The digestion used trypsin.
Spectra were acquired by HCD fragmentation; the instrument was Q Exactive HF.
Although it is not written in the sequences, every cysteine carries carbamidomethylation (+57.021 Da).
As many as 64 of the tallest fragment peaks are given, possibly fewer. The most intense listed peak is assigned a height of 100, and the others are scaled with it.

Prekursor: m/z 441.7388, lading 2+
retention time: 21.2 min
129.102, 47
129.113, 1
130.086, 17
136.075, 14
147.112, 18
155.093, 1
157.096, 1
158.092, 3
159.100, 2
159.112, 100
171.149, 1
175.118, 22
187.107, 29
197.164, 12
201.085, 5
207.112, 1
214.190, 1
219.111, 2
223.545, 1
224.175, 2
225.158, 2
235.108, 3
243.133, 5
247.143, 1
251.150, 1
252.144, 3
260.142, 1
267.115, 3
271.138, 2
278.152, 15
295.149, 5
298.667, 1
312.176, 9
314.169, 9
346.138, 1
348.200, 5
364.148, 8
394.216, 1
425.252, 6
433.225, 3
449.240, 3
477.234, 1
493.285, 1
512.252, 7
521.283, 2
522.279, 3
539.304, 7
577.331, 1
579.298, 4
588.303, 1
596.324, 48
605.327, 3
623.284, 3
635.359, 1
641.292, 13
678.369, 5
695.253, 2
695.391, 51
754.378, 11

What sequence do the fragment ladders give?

Given a precursor m/z of 441.7388 and a charge of 2+, the neutral mass equals 881.463 Da.

y series read C-terminus first; origin at water plus a proton (19.018):
y1 147.112: +128.094 = K
y2 278.152: +131.040 = M
y4 512.252: +234.100 = maybe A + Y, or F + S, or H + P; order not shown
y5 641.292: +129.040 = E
y6 754.378: +113.086 = L/I
MH+ - last y ion: 128.09 = K

Combined: KLE<gap 234.100>MK. These steps give only the mass of each gap. L is written for L/I.

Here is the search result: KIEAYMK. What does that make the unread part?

234.100: AY, 234.100 by calculation
The peptide's calculated mass is 881.468 Da.

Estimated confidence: 99%
Fragment annotation: y1 +K (147.112) | y2 +M (278.152) | y4 +AY (512.252) | y5 +E (641.292) | y6 +I (754.378) | b5 (605.327) | y1-H2O (129.102) | y1-NH3 (130.086) | y2-H2O (260.142) | y5-H2O (623.284) | b2-H2O (224.175) | b2-NH3 (225.158) | b5-NH3 (588.303) | a2 (214.190) | a5 (577.331) | p-NH3^2+ (433.225) | int. IEA (314.169) | int. EAY-H2O (346.138) | int. EAY (364.148) | int. IEAY (477.234) | Imm-Y (136.075)